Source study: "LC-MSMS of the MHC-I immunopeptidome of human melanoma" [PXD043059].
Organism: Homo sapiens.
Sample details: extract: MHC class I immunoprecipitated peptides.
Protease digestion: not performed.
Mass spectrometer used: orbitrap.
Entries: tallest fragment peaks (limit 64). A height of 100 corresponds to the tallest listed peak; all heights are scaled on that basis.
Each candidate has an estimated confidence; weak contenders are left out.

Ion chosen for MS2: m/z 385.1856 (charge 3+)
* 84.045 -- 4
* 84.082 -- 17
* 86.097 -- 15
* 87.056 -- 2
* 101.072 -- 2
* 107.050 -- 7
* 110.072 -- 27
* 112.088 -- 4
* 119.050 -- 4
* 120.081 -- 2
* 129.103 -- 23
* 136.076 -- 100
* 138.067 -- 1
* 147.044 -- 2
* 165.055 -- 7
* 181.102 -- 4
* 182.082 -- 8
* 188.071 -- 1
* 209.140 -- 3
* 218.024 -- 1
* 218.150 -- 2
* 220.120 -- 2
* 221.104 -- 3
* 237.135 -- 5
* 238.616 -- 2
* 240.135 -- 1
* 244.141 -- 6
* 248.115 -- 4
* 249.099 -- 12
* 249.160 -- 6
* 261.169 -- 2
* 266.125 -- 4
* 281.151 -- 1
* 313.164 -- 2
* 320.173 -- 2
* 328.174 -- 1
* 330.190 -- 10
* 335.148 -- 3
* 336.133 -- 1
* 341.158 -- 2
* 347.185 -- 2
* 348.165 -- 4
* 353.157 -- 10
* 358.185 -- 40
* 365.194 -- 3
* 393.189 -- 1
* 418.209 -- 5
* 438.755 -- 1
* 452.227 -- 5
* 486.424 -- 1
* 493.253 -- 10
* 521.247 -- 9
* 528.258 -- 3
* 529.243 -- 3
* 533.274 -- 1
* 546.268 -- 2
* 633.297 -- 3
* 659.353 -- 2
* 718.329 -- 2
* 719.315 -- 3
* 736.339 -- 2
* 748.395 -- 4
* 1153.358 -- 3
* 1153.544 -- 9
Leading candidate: RSNYSQHVY - 99%
Formula: C50H72N16O16
Monoisotopic mass: 1152.5312 Da
Error: +3.2 ppm
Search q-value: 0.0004
Source protein: Zinc finger protein Rlf (RLF, Q13129)
Species: Homo sapiens
Residues the ladder does not order: R1-S2
Fragment matches: 84.045 is immonium Q-NH3, 87.056 is immonium N, 101.072 is immonium Q, 110.072 is immonium H, 112.088 is immonium R-NH3, 136.076 is immonium Y, 182.082 is y1, 209.140 is int HV-CO, 237.135 is int HV, 244.141 is b2, 266.125 is y6+++, 281.151 is y2, 330.190 is a3, 335.148 is int SQH-H2O, 341.158 is b3-NH3, 353.157 is int SQH, 358.185 is b3, 365.194 is int QHV, 418.209 is y3, 452.227 is int SQHV, 493.253 is a4, 521.247 is b4, 528.258 is y4-H2O, 529.243 is y4-NH3, 546.268 is y4, 633.297 is y5, 718.329 is b6-H2O, 719.315 is b6-NH3, 736.339 is b6, 1153.544 is parent